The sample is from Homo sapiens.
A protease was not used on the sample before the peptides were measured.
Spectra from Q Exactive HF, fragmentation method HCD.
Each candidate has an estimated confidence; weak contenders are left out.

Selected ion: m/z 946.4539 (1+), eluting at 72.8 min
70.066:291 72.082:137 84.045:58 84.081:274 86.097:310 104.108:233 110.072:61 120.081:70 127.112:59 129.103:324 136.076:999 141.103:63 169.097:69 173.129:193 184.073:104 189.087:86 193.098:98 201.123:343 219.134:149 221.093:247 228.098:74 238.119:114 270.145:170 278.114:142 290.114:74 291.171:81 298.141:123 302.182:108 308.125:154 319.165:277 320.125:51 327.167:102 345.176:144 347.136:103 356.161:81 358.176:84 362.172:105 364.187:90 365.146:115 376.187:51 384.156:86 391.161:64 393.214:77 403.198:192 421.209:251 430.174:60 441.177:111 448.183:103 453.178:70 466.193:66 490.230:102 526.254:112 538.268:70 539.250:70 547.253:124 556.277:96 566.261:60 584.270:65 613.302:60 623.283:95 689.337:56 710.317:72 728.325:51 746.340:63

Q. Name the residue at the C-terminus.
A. Valine [V].

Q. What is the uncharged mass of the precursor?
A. 945.447 Da [(m/z − 1.00728) × 1].

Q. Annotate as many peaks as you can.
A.
m/z 219.13: y2 +TV
m/z 526.25: y5 +YGS
m/z 746.34: y7 +YG
m/z 201.12: b2 +SL
m/z 364.19: b3 +Y
m/z 421.21: b4 +G
m/z 584.27: b5 +Y
m/z 728.33: b7 +GS
m/z 345.18: y4-H2O
m/z 403.20: b4-H2O
m/z 566.26: b5-H2O
m/z 623.28: b6-H2O
m/z 710.32: b7-H2O
m/z 173.13: a2
m/z 393.21: a4
m/z 556.28: a5
m/z 278.11: GYG internal
m/z 290.11: YGS-H2O internal
m/z 308.13: YGS internal
m/z 365.15: GYGS internal
m/z 384.16: YGY internal
m/z 441.18: YGYG internal
m/z 72.08: imm(V)
m/z 86.10: imm(L/I)
m/z 136.08: imm(Y)

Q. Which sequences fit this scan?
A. SLYGYGSTV, 0.99

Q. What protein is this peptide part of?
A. Mesoderm induction early response protein 1 (MIER1, Q8N108), residues 71 to 79.